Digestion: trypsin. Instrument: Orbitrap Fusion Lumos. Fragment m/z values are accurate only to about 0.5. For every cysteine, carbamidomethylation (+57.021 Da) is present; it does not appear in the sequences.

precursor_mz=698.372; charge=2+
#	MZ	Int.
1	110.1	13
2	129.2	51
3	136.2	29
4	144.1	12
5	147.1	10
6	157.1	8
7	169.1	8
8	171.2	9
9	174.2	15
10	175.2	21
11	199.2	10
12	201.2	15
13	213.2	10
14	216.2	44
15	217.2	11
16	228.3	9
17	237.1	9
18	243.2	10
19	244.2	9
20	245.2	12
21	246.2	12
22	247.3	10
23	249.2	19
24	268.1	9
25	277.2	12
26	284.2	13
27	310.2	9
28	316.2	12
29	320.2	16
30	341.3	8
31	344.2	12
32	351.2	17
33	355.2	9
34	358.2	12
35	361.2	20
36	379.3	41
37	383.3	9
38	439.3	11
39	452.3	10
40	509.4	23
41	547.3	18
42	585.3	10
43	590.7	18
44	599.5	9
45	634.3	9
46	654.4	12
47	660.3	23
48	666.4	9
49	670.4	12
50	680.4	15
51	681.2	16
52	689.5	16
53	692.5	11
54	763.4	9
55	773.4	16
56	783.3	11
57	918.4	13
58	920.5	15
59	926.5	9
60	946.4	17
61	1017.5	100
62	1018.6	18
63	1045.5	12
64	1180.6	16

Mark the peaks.
136.2,immonium Y
157.1,y1-18
175.2,y1
199.2,b2-17
216.2,b2
351.2,a3
361.2,b3-18
379.3,b3
509.4,y9^2
547.3,y5
660.3,y6
689.5,prec-18^2
773.4,y7
918.4,b8-18
920.5,y8
1017.5,y9
1018.6,y9 isotope
1180.6,y10

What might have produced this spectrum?
- SKYPFLLSNGNR | 0.99

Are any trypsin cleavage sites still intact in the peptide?
Cleavage did not occur after K2; the total is 1.

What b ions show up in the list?
b2 and b3.

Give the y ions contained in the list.
y1, y5, y6, y7, y8, y9 and y10.

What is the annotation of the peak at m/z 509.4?
Peak at m/z 509.4, assigned y9^2: the last 9 residues (PFLLSNGNR), charge 2+.